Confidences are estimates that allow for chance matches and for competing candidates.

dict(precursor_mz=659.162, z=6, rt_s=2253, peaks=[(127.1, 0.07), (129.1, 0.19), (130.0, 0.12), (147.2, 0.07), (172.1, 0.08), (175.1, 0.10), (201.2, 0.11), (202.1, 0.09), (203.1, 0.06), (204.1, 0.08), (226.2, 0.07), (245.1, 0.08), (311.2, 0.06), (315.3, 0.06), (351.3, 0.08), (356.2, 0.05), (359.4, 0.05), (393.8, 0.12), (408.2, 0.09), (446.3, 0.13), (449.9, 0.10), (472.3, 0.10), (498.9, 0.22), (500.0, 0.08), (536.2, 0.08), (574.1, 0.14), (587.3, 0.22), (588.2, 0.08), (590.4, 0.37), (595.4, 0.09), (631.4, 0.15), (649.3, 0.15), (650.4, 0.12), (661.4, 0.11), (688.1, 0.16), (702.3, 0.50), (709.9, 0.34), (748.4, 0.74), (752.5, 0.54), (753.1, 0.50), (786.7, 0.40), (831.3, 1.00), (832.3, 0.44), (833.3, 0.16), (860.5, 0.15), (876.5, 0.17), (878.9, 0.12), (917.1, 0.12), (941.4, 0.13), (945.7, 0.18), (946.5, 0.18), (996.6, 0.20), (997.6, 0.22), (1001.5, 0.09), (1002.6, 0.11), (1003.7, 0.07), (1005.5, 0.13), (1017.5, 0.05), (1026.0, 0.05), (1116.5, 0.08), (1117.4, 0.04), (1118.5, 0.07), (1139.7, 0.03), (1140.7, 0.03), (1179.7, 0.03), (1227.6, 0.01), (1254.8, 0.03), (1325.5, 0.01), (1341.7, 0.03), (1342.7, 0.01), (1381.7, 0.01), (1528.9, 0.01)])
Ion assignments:
- y(1)+ +K, 147.2
- y(2)+ +G, 204.1
- y(3)+ +F, 351.3
- y(4)+ +G, 408.2
- y(5)+ +Q, 536.2
- y(6)+ +L, 649.3
- y(7)++ +H, 393.8
- y(9)+ +PL, 996.6
- y(9)++, 498.9
- y(12)+ +QKE, 1381.7
- y(13)+ +F, 1528.9
- y(16)++ +HSH, 945.7
- y(19)++ +PQY, 1139.7
- y(22)+++ +LSR, 878.9
- y(23)+++ +N, 917.1
- b(4)+, 472.3
- b(5)+ +D, 587.3
- b(6)+ +D, 702.3
- b(7)+ +E, 831.3
- b(9)+ +LG, 1001.5
- y(1)-H2O+, 129.1
- y(6)-H2O+, 631.4
- b(2)-H2O+, 226.2
- b(5)+ isotope, 588.2
- b(7)+ isotope, 832.3
Sequence: SRDLDDELGNSNLSRPQYHSHFQKEPLHLQGFGK
Match confidence: 99%
Other possibilities: n/a
Theoretical neutral mass: 3948.9256 Da; Intensity explained: 40%; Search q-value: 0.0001; Observed mass: 3948.928 Da; Stretches of unproven order: S1-L4, L8-G9, N10-S11, L13-R15, P16-Y18, H19-H21, Q23-E25, P26-L27

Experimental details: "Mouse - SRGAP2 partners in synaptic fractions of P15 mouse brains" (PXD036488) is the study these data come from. Organism: Mus musculus. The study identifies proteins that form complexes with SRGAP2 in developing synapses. Recorded for this sample: strain: Swiss; material: brain synaptic membrane fraction; time: postnatal day 15; extract: co-immunoprecipitation, on-bead tryptic digest. Protein digestion was performed with trypsin. The fragmentation method was HCD, and the measurements were made on Orbitrap Fusion. Low-resolution MS/MS; allow 0.5 m/z on fragment masses.